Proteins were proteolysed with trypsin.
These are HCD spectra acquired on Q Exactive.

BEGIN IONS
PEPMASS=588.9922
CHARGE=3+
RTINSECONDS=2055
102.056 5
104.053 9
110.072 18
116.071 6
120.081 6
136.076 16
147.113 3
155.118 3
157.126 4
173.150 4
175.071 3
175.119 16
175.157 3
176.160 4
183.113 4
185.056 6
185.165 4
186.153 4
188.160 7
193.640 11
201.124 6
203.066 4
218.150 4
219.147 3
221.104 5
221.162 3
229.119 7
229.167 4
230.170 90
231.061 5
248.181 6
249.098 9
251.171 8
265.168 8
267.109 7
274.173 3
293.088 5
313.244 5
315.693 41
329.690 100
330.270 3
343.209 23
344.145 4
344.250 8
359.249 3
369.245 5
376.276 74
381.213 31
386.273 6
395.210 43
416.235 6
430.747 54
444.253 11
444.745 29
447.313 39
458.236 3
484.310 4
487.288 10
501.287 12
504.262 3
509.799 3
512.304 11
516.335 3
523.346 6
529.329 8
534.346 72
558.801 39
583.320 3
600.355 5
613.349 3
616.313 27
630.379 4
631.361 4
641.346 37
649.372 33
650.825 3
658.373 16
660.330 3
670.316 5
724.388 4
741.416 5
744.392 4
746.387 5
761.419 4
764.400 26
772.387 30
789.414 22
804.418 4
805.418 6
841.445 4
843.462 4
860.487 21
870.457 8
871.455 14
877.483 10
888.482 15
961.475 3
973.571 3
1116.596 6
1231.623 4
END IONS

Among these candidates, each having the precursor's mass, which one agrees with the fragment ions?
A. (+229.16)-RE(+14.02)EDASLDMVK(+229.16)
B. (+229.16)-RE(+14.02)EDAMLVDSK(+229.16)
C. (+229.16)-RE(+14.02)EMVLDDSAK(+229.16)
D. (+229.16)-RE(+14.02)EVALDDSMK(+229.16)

C, peptide (+229.16)-RE(+14.02)EMVLDDSAK(+229.16). A count of matched b and y ions gives 7 for A, 7 for B, 21 for C and 7 for D.

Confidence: 90%
Peaks accounted for: {"b3 2+": 329.690, "intact tag": 230.170, "y1": 376.276, "y3": 534.346, "b4 2+": 395.210, "y2": 447.313, "b7 2+": 558.801, "b3-NH3": 641.346, "y4": 649.372, "b4-NH3": 772.387, "b5 2+": 444.745, "b8 2+": 616.313, "y5": 764.400, "b4": 789.414, "a5": 860.487, "b3": 658.373, "b5": 888.482, "b5-NH3": 871.455, "b6 2+": 501.287, "b1 2+": 193.640, "b2-NH3": 512.304, "y6": 877.483, "immonium M": 104.053, "b2": 529.329, "b2 2+": 265.168, "internal LD": 229.119, "b1": 386.273, "internal DS-H2O": 185.056, "internal LD-CO": 201.124, "b7": 1116.596, "immonium E": 102.056, "internal DD": 231.061, "y5-H2O": 746.387, "a3": 630.379, "a4": 761.419, "internal DS": 203.066, "b8": 1231.623, "y4-H2O": 631.361, "internal LDD": 344.145, "y3-H2O": 516.335, "precursor-NH3 3+": 583.320, "b9-H2O 2+": 650.825, "y1-NH3": 359.249, "internal DS-CO": 175.071}